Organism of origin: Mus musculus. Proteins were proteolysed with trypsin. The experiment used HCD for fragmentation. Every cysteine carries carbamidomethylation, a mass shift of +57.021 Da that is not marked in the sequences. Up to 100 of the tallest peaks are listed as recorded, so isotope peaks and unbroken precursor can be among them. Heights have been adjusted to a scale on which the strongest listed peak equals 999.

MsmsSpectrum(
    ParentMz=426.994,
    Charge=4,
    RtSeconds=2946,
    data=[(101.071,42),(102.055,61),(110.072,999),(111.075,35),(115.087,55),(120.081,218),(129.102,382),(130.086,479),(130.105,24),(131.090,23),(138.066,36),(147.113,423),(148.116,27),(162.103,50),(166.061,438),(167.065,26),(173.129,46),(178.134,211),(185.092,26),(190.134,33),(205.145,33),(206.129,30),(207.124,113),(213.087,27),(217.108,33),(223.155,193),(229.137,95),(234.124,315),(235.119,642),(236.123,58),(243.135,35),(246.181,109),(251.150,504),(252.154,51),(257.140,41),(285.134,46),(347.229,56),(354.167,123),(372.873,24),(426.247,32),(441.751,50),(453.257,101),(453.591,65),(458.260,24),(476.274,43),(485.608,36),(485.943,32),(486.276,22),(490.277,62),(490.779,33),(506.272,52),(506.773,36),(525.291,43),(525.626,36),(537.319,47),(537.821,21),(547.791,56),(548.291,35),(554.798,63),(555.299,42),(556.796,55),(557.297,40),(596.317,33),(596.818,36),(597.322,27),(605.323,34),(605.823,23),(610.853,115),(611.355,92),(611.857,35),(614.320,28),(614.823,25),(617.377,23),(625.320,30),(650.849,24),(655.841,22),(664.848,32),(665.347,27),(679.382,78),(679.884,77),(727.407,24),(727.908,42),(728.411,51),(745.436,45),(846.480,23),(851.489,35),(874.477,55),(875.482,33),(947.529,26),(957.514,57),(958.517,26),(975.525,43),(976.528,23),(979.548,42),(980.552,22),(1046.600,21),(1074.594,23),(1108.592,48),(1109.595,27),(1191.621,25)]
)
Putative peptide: LHPHFSRILQETVK
Probability correct: 99%
Modified residues: none
Calculated mass: 1703.9471 Da
Matched intensity: 64%
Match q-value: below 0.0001
Organism: Mus musculus
Neutral mass: 1703.947 Da
Identified fragments: imm(Q) = 101.071, imm(E) = 102.055, imm(H) = 110.072, imm(H) isotope = 111.075, imm(F) = 120.081, y1-H2O = 129.102, y1-NH3 = 130.086, y1-H2O isotope = 130.105, y1-NH3 isotope = 131.090, y1 = 147.113, y1 isotope = 148.116, internal HP-CO = 207.124, a2 = 223.155, internal HP = 235.119, internal HP isotope = 236.123, b4++ = 243.135, y2 = 246.181, b2 = 251.150, b2 isotope = 252.154, internal HF-CO = 257.140, internal HF = 285.134, y3 = 347.229, y11+++ = 453.257, y11+++ isotope = 453.591, y4-H2O = 458.260, y4 = 476.274, y12+++ = 485.608, y12+++ isotope = 485.943, y12+++ 2nd isotope = 486.276, y9++ = 537.319, y9++ isotope = 537.821, y10++ = 610.853, y10++ isotope = 611.355, y10++ 2nd isotope = 611.857, b5-H2O = 614.320, internal PHFSR = 625.320, y11++ = 679.382, y11++ isotope = 679.884, y12++ = 727.908, y12++ isotope = 728.411